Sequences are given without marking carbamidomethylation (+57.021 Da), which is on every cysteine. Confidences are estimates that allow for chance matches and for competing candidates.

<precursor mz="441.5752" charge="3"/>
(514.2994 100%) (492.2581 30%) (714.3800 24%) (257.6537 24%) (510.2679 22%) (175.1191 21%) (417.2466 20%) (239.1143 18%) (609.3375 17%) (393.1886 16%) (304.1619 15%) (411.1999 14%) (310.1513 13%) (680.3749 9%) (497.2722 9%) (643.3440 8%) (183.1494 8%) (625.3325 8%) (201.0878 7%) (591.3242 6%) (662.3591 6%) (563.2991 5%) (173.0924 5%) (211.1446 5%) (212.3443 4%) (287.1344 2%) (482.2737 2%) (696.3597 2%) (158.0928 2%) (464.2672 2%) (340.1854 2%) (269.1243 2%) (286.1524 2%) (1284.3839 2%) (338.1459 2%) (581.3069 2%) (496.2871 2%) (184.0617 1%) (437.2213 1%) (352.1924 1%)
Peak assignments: 158.0928 = y1-NH3, 173.0924 = internal-AT, 175.1191 = y1, 183.1494 = internal-PL-CO, 201.0878 = internal-AE, 211.1446 = internal-PL, 239.1143 = b2, 257.6537 = y4++, 286.1524 = y2-H2O, 287.1344 = y2-NH3, 304.1619 = y2, 310.1513 = b3, 340.1854 = internal-EPL, 393.1886 = b4-H2O, 411.1999 = b4, 417.2466 = y3, 482.2737 = a5, 492.2581 = b5-H2O, 496.2871 = y4-H2O, 497.2722 = y4-NH3, 510.2679 = b5, 514.2994 = y4, 591.3242 = b6-H2O, 609.3375 = b6, 625.3325 = y5-H2O, 643.3440 = y5, 662.3591 = b7-H2O, 680.3749 = b7, 714.3800 = y6
Match: THATVVAEPLER
Conf.: confident
Mods: none; Chemical formula: C57H95N17O19; Error: +3.6 ppm; Explained intensity: 94%; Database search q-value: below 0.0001; From protein: DNA-directed RNA polymerase subunit alpha (rpoA, Q57CT2); Residues: 24-35; Species: Brucella abortus; Stretches of unproven order: T1-H2

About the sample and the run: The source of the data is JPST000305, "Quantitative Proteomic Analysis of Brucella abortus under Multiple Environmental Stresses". The sample under study is from Brucella abortus. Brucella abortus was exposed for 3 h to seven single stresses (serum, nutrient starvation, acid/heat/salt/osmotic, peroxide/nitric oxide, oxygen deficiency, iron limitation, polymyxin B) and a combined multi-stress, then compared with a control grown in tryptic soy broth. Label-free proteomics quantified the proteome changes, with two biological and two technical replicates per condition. Sample details: strain: 104-M; material: cells. Peptides were produced with trypsin as the protease. The spectra were recorded on Q Exactive.